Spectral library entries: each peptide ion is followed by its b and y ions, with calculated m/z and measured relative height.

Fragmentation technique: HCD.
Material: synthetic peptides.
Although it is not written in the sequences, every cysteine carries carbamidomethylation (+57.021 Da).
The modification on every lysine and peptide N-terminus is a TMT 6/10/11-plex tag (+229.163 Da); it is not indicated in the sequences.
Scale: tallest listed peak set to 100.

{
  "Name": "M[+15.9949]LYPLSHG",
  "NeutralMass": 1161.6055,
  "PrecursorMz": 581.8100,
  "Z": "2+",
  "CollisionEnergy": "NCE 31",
  "peakList": [[213.098, 100, "y2"], [300.130, 50, "y3"], [377.206, 9, "b1"], [413.214, 2, "y4"], [490.290, 26, "b2"], [510.267, 26, "y5"], [544.294, 5, "b7++"], [653.353, 99, "b3"], [673.330, 3, "y6"], [750.406, 7, "b4"], [786.414, 2, "y7"], [863.490, 46, "b5"], [950.522, 61, "b6"]]
}

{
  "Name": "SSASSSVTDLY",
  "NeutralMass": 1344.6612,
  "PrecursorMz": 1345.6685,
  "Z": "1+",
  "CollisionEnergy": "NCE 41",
  "peakList": [[317.202, 75, "b1"], [404.234, 100, "b2"], [475.271, 85, "b3"], [562.303, 99, "b4"], [649.335, 76, "b5"], [736.367, 70, "b6"], [835.436, 13, "b7"], [936.484, 9, "b8"], [1051.510, 20, "b9"]]
}

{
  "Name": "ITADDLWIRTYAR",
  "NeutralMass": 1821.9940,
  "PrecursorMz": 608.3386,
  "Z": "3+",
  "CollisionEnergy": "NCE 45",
  "peakList": [[175.119, 71, "y1"], [246.156, 6, "y2"], [333.688, 1, "y5++"], [343.254, 33, "b1"], [390.230, 3, "y6++"], [409.219, 9, "y3"], [444.302, 19, "b2"], [483.269, 3, "y7++"], [510.267, 23, "y4"], [515.339, 13, "b3"], [539.811, 30, "y8++"], [597.325, 10, "y9++"], [630.366, 36, "b4"], [657.374, 1, "b9++"], [740.881, 3, "y12++"], [745.393, 100, "b5"], [858.477, 16, "b6"], [1044.556, 4, "b7"], [1078.616, 1, "y8"]]
}

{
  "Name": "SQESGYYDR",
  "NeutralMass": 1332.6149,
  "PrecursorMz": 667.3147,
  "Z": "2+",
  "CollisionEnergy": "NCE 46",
  "peakList": [[175.119, 100, "y1"], [290.146, 8, "y2"], [317.202, 22, "b1"], [445.261, 21, "b2"], [453.209, 5, "y3"], [574.303, 21, "b3"], [616.273, 3, "y4"], [661.335, 19, "b4"], [673.294, 5, "y5"], [718.357, 37, "b5"], [760.326, 12, "y6"], [881.420, 6, "b6"], [889.369, 3, "y7"], [1017.427, 2, "y8"]]
}

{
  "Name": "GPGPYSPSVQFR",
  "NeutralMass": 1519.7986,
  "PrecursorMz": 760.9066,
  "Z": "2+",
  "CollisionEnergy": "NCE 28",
  "peakList": [[175.119, 50, "y1"], [287.192, 100, "b1"], [788.414, 100, "b6"], [1234.621, 50, "y11"]]
}

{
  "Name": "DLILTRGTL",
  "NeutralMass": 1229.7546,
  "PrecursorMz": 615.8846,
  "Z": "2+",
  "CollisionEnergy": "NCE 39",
  "peakList": [[132.102, 16, "y1"], [233.150, 11, "y2"], [345.197, 74, "b1"], [446.272, 5, "y4"], [458.281, 53, "b2"], [471.303, 47, "b6++"], [499.813, 11, "b7++"], [547.320, 11, "y5"], [550.337, 11, "b8++"], [571.365, 100, "b3"], [660.404, 21, "y6"], [684.449, 68, "b4"], [773.488, 26, "y7"], [785.497, 21, "b5"], [886.572, 74, "y8"]]
}

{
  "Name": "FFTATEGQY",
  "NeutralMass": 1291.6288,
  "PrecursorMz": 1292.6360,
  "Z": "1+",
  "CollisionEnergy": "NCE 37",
  "peakList": [[377.239, 100, "b1"], [524.307, 79, "b2"], [625.355, 81, "b3"], [696.392, 49, "b4"], [797.440, 24, "b5"], [926.482, 14, "b6"], [983.504, 10, "b7"], [1111.562, 3, "b8"]]
}

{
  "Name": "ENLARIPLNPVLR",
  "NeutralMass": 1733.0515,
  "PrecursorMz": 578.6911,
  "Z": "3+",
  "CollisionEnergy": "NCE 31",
  "peakList": [[175.119, 75, "y1"], [407.243, 75, "b5++"], [625.875, 100, "b9++"], [723.935, 75, "b11++"], [780.477, 50, "b12++"], [808.504, 75, "y7"], [921.588, 25, "y8"]]
}

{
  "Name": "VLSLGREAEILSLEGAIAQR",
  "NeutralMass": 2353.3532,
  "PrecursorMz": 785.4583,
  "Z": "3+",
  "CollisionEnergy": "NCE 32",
  "peakList": [[175.119, 69, "y1"], [303.178, 9, "y2"], [329.239, 55, "b1"], [374.215, 22, "y3"], [428.284, 32, "b6++"], [442.323, 23, "b2"], [487.299, 14, "y4"], [492.806, 21, "b7++"], [528.324, 7, "b8++"], [529.355, 9, "b3"], [558.336, 11, "y5"], [592.845, 100, "b9++"], [615.357, 94, "y6"], [642.439, 17, "b4"], [649.388, 65, "b10++"], [699.460, 4, "b5"], [705.930, 91, "b11++"], [744.400, 65, "y7"], [749.446, 89, "b12++"], [805.988, 36, "b13++"], [856.968, 13, "y16++"], [857.484, 45, "y8"], [870.509, 97, "b14++"], [899.020, 43, "b15++"], [913.510, 10, "y17++"], [934.538, 96, "b16++"], [944.516, 66, "y9"], [957.026, 31, "y18++"], [991.080, 36, "b17++"], [1013.568, 70, "y19++"], [1026.599, 19, "b18++"], [1057.600, 40, "y10"], [1090.628, 19, "b19++"], [1170.684, 26, "y11"], [1299.727, 7, "y12"], [1370.764, 8, "y13"], [1499.806, 9, "y14"]]
}

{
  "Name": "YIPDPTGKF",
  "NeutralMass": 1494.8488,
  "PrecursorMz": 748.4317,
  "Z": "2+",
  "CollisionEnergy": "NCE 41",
  "peakList": [[389.737, 1, "y5++"], [393.234, 100, "b1"], [506.318, 34, "b2"], [523.344, 6, "y2"], [580.366, 15, "y3"], [681.413, 9, "y4"], [718.397, 27, "b4"], [778.466, 84, "y5"], [893.493, 5, "y6"], [990.546, 22, "y7"], [1103.630, 3, "y8"]]
}